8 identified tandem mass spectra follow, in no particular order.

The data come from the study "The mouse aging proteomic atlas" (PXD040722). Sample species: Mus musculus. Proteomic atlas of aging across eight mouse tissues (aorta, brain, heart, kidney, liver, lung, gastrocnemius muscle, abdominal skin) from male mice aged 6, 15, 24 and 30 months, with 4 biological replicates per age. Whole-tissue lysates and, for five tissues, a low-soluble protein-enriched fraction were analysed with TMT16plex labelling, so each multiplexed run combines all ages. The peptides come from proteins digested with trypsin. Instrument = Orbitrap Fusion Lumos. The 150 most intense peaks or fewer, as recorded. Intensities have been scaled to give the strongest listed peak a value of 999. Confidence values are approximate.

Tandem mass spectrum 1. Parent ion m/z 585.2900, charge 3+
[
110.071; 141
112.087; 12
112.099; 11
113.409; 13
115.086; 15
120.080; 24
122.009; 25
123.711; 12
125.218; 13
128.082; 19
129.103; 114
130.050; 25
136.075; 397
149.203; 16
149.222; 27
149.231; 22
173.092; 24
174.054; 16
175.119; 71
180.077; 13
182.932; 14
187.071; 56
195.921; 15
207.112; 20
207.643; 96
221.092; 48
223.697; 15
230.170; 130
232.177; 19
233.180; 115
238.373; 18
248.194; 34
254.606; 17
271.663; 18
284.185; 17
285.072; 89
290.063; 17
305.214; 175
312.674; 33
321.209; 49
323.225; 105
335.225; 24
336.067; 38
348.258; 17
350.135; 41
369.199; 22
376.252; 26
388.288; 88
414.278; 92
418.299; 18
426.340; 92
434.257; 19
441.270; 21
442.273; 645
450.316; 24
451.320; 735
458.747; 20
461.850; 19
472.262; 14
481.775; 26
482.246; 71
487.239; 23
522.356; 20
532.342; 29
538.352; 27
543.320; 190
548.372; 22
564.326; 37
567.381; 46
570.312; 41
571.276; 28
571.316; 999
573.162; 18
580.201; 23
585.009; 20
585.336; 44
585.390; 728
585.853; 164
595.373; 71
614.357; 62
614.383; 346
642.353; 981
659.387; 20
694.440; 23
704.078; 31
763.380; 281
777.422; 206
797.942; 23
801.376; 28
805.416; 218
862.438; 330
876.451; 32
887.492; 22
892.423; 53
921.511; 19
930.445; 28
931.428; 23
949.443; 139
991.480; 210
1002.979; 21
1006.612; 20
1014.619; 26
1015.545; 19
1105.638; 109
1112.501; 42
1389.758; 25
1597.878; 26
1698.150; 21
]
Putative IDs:
1) [+304.2071]-HEAYGEC[+45.9877]YK[+304.2071] - 0.90
Measured neutral mass: 1752.848 Da
Peaks accounted for: 110.071 H immonium | 136.075 Y immonium | 187.071 internal-GE | 221.092 internal-YG | 305.214 intact tag | 312.674 b3-H2O^2 | 336.067 internal-GEC[+45.9877] | 350.135 internal-YGE | 414.278 a1 | 442.273 b1 | 451.320 y1 | 487.239 b6-H2O^2 | 543.320 a2 | 571.316 b2 | 614.357 a3 | 614.383 y2 | 642.353 b3 | 763.380 y3 | 777.422 a4 | 805.416 b4 | 862.438 b5 | 892.423 y4 | 931.428 y5-H2O | 949.443 y5 | 991.480 b6 | 1112.501 y6

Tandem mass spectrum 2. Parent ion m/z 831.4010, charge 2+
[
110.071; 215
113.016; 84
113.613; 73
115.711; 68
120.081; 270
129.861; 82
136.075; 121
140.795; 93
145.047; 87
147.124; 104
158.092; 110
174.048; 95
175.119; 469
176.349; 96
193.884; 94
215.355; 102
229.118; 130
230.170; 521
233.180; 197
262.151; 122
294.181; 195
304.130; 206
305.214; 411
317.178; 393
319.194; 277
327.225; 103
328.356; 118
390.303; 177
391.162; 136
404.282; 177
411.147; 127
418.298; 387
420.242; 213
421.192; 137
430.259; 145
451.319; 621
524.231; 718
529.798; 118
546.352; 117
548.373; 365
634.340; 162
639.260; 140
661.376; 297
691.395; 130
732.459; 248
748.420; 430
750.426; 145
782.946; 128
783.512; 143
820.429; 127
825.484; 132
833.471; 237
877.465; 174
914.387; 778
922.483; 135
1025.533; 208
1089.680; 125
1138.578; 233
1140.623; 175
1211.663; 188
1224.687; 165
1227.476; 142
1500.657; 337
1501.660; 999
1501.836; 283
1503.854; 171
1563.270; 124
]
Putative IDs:
1) [+304.2071]-LQSDFQDLC[+45.9877]SR - 0.90
Measured neutral mass: 1660.787 Da
Peaks accounted for: 120.081 F immonium | 158.092 y1-NH3 | 175.119 y1 | 262.151 y2 | 305.214 intact tag | 390.303 a1 | 391.162 internal-DFQ | 411.147 y3 | 418.298 b1 | 524.231 y4 | 546.352 b2 | 639.260 y5 | 748.420 b4 | 877.465 b5-H2O | 914.387 y7 | 1138.578 b7 | 1227.476 y10-NH3

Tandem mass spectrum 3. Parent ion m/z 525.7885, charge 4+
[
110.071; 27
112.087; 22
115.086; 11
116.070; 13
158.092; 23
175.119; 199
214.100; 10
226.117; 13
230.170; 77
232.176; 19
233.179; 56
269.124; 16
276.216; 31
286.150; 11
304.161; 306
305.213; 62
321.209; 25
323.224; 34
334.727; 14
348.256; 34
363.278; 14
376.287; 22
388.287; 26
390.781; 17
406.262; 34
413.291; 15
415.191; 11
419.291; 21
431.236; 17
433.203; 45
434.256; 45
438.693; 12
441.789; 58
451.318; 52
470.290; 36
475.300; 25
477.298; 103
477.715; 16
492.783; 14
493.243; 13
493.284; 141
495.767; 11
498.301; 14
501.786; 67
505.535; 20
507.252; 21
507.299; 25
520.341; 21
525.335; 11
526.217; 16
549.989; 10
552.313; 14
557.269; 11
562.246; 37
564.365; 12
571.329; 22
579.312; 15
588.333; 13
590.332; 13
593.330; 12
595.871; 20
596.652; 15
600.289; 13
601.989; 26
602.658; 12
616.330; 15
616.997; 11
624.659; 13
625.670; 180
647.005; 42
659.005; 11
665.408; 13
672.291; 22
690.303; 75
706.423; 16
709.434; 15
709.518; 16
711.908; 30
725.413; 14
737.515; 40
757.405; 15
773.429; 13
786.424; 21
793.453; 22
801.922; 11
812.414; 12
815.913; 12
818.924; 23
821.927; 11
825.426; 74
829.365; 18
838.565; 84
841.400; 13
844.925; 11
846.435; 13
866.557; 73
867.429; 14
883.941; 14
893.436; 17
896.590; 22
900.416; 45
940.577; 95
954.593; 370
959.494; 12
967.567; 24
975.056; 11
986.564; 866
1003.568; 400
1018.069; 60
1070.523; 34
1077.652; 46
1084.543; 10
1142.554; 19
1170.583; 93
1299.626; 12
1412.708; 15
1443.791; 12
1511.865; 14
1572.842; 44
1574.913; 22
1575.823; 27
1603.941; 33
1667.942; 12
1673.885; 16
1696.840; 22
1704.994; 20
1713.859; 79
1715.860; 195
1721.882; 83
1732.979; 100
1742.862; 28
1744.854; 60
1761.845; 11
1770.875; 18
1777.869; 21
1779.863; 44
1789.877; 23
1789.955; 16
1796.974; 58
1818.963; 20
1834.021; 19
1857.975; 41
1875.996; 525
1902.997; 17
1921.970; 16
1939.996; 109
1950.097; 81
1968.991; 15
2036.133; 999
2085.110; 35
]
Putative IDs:
1) (+304.21)-K(+304.21)EM(+15.99)QLRQEEER - 0.90
Modifications: a TMTpro tag on the N-terminus, a TMTpro tag on K1 and oxidation on M3 | Bonds covered: 9 of 10 | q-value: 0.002 | Measured neutral mass: 2099.125 Da
Peaks accounted for: 112.087 R-NH3 immonium | 158.092 y1-NH3 | 175.119 y1 | 286.150 y2-H2O | 304.161 y2 | 305.213 intact tag | 415.191 y3-H2O | 433.203 y3 | 507.299 b3^2 | 562.246 y4 | 571.329 b4^2 | 672.291 y5-H2O | 690.303 y5 | 709.518 a1 | 737.515 b1 | 838.565 a2 | 866.557 b2 | 959.494 y7 | 1070.523 y8-NH3 | 1077.652 b4-CH4SO | 1170.583 y9-CH4SO | 1299.626 y10-CH4SO | 1603.941 b8-CH4SO | 1667.942 b8 | 1732.979 b9-CH4SO | 1796.974 b9

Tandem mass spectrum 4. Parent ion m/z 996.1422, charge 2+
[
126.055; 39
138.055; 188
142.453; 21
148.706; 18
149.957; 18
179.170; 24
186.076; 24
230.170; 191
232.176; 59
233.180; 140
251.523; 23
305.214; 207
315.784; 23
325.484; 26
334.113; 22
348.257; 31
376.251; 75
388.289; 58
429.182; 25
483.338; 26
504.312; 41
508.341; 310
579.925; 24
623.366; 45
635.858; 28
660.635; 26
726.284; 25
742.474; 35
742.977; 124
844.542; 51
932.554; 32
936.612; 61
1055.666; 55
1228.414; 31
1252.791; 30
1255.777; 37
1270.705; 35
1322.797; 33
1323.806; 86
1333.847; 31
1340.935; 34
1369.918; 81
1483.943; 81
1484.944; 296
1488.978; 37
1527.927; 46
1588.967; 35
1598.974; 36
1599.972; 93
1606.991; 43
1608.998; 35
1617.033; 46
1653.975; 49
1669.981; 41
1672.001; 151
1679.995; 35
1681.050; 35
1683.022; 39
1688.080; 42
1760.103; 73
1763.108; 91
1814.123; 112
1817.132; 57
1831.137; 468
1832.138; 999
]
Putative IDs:
1) (+304.21)-AQK(+304.21)K(+304.21)DGK(+304.21) - 0.90
Modifications: a TMTpro tag on the N-terminus, a TMTpro tag on K3, a TMTpro tag on K4 and a TMTpro tag on K7 | Bonds covered: 5 of 6 | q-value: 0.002 | Measured neutral mass: 1990.270 Da
Peaks accounted for: 305.214 intact tag | 348.257 a1 | 376.251 b1 | 504.312 b2 | 508.341 y2 | 623.366 y3 | 742.474 b5^2 | 936.612 b3 | 1055.666 y4 | 1483.943 b5

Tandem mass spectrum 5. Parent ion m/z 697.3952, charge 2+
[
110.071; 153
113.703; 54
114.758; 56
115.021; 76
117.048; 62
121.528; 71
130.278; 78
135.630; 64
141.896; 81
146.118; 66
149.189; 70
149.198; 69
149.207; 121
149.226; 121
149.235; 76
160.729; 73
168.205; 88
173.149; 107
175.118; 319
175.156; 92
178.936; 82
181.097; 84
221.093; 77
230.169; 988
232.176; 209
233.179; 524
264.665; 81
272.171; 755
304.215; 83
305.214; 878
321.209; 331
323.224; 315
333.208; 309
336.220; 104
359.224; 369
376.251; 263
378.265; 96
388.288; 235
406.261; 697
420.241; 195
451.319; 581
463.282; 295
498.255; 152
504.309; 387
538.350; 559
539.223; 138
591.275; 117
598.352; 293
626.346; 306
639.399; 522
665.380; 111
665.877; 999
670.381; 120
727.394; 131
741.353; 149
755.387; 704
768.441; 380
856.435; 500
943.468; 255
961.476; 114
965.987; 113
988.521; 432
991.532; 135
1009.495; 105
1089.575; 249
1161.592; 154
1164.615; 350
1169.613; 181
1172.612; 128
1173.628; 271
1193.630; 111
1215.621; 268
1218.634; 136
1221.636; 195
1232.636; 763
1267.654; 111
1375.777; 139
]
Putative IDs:
1) (+304.21)-TGYETSK(+304.21) - 0.99
Modifications: a TMTpro tag on the N-terminus and a TMTpro tag on K7 | Bonds covered: 6 of 6 | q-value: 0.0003 | Measured neutral mass: 1392.776 Da
Peaks accounted for: 305.214 intact tag | 378.265 a1 | 406.261 b1 | 451.319 y1 | 463.282 b2 | 538.350 y2 | 598.352 a3 | 626.346 b3 | 639.399 y3 | 727.394 a4 | 755.387 b4 | 768.441 y4 | 856.435 b5 | 943.468 b6 | 988.521 y6

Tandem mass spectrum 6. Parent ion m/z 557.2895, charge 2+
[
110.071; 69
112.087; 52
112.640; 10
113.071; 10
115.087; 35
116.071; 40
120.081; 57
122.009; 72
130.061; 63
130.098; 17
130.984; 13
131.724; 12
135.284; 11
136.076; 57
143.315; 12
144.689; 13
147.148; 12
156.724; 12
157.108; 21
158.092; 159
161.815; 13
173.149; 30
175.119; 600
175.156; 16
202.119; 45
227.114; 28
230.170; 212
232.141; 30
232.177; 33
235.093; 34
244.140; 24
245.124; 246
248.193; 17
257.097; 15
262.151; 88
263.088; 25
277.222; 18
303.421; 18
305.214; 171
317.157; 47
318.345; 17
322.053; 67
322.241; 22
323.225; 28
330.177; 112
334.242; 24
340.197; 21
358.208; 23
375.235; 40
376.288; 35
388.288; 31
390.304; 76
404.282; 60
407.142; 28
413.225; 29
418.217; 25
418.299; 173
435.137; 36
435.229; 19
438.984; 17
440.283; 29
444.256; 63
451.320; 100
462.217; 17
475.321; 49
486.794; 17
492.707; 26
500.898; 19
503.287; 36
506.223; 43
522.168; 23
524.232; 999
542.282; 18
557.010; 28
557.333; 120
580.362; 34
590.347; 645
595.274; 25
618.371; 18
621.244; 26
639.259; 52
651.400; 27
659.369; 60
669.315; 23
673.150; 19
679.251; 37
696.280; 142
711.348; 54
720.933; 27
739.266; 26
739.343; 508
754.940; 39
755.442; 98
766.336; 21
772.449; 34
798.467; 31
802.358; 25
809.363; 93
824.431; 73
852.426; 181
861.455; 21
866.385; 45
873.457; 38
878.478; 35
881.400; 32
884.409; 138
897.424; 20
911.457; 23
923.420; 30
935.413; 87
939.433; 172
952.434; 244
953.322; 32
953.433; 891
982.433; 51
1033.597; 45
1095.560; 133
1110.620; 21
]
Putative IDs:
1) [+304.2071]-LGDC[+45.9877]ISR - 0.90
Measured neutral mass: 1112.564 Da
Peaks accounted for: 112.087 R-NH3 immonium | 157.108 y1-H2O | 158.092 y1-NH3 | 175.119 y1 | 235.093 internal-C[+45.9877]I-CO | 244.140 y2-H2O | 245.124 y2-NH3 | 262.151 y2 | 263.088 internal-C[+45.9877]I | 305.214 intact tag | 322.053 internal-GDC[+45.9877] | 358.208 y3-NH3 | 375.235 y3 | 390.304 a1 | 418.299 b1 | 435.137 internal-GDC[+45.9877]I | 475.321 b2 | 506.223 y4-H2O | 524.232 y4 | 590.347 b3 | 621.244 y5-H2O | 639.259 y5 | 679.251 y6-NH3 | 696.280 y6 | 711.348 a4 | 739.343 b4 | 824.431 a5 | 852.426 b5

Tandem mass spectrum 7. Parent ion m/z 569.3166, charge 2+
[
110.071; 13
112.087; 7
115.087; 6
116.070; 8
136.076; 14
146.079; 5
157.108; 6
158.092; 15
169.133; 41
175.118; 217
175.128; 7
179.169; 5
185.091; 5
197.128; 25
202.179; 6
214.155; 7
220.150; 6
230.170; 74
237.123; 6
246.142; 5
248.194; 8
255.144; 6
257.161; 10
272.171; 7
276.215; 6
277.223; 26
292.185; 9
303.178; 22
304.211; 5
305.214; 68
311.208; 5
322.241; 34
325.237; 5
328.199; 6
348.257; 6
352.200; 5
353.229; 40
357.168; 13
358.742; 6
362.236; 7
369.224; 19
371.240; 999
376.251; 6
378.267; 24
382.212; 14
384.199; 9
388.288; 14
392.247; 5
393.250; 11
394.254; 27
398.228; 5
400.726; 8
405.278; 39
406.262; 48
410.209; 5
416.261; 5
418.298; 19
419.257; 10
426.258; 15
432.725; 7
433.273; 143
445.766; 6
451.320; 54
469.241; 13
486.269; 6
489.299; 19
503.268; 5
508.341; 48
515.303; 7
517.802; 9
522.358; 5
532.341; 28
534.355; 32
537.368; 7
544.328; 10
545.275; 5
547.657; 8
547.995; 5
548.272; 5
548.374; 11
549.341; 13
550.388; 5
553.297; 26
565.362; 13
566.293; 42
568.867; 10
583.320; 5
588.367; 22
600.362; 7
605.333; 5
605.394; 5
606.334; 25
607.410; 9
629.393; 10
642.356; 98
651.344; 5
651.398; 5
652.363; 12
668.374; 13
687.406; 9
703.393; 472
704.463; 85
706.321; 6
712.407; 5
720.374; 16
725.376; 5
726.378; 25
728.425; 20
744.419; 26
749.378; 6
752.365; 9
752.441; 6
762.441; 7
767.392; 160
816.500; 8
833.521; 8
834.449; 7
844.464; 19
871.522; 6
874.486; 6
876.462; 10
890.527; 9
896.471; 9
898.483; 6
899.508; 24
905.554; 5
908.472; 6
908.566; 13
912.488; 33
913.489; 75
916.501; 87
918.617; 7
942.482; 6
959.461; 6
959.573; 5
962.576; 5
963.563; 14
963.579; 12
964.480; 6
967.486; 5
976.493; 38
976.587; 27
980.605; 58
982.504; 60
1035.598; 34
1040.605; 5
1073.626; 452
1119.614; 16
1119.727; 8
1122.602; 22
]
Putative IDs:
1) (+304.21)-TM(+15.99)VDPVR - 0.85
Modifications: a TMTpro tag on the N-terminus and oxidation on M2 | Bonds covered: 5 of 6 | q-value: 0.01 | Measured neutral mass: 1136.619 Da
Peaks accounted for: 112.087 R-NH3 immonium | 157.108 y1-H2O | 158.092 y1-NH3 | 175.118 y1 | 257.161 y2-NH3 | 305.214 intact tag | 353.229 y3-H2O | 371.240 y3 | 378.267 a1 | 406.262 b1 | 469.241 y4-NH3 | 486.269 y4 | 489.299 b2-CH4SO | 553.297 b2 | 588.367 b3-CH4SO | 652.363 b3 | 668.374 y6-CH4SO | 703.393 b4-CH4SO | 749.378 b4-H2O | 767.392 b4 | 899.508 b6-CH4SO

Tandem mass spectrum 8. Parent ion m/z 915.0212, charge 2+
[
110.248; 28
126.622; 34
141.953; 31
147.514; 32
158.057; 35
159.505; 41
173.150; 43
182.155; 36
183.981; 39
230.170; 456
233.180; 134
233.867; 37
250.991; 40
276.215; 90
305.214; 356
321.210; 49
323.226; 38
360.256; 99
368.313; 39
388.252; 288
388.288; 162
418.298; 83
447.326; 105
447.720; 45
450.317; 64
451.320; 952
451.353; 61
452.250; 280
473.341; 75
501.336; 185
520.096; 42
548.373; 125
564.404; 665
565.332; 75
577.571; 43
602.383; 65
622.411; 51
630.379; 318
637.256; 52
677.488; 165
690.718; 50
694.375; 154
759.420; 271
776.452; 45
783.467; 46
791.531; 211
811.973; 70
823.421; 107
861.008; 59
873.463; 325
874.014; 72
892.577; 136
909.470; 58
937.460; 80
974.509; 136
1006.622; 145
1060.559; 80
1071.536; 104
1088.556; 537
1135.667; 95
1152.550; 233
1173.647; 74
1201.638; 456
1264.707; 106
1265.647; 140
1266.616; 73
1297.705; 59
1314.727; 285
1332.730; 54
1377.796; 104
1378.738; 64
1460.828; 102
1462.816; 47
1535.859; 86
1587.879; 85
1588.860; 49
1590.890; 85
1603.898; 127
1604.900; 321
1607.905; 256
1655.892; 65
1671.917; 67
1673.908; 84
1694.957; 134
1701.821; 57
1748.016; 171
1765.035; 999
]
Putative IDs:
1) (+304.21)-M(+15.99)LEENTNILK(+304.21) - 0.99
Modifications: a TMTpro tag on the N-terminus, oxidation on M1 and a TMTpro tag on K10 | Bonds covered: 9 of 9 | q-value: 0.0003 | Measured neutral mass: 1828.028 Da
Peaks accounted for: 305.214 intact tag | 451.320 y1 | 452.250 b1 | 501.336 b2-CH4SO | 564.404 y2 | 565.332 b2 | 630.379 b3-CH4SO | 677.488 y3 | 694.375 b3 | 759.420 b4-CH4SO | 791.531 y4 | 823.421 b4 | 873.463 b5-CH4SO | 892.577 y5 | 909.470 a5 | 937.460 b5 | 974.509 b6-CH4SO | 1006.622 y6 | 1088.556 b7-CH4SO | 1135.667 y7 | 1152.550 b7 | 1201.638 b8-CH4SO | 1264.707 y8 | 1265.647 b8 | 1314.727 b9-CH4SO | 1377.796 y9 | 1378.738 b9